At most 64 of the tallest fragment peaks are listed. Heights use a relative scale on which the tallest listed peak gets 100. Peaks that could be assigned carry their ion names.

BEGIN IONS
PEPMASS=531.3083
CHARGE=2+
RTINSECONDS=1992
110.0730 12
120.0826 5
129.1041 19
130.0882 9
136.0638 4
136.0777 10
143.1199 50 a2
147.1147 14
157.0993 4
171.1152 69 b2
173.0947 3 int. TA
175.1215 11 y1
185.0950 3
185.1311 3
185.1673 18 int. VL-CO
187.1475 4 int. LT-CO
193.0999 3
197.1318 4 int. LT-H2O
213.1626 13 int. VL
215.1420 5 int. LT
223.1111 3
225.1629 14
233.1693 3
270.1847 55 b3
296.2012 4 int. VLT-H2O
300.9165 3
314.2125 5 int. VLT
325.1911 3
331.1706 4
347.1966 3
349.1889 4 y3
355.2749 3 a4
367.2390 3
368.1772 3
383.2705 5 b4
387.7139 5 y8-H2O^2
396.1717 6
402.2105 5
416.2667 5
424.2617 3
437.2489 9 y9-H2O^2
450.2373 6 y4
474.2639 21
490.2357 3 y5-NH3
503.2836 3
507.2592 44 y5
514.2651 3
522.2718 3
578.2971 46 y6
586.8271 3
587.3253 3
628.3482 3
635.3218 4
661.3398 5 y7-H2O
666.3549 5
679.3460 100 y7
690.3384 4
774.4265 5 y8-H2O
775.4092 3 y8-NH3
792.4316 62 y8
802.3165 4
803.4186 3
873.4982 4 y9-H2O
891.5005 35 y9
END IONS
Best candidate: AVVLTAGTSSR
Est. probability: 0.99
Alternatives: none found
Mods: none
Molecular formula: C44H80N14O16
Calculated mass: 1060.5877 Da
Precursor error: +13.5 ppm
Matched intensity: 74%
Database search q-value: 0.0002
Neutral mass: 1060.602 Da
Residues whose order the peaks leave open: A1-V2

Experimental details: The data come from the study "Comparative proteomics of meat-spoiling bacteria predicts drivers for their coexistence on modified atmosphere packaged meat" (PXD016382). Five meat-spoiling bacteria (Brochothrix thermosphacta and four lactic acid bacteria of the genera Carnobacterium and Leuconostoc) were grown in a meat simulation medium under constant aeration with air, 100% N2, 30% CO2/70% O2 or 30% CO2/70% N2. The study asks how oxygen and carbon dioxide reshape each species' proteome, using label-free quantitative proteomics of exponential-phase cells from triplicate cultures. The sample: material: bacterial cells; medium: meat simulation medium; time: exponential growth phase. Digest: trypsin. Data were collected with HCD fragmentation on Q Exactive HF-X.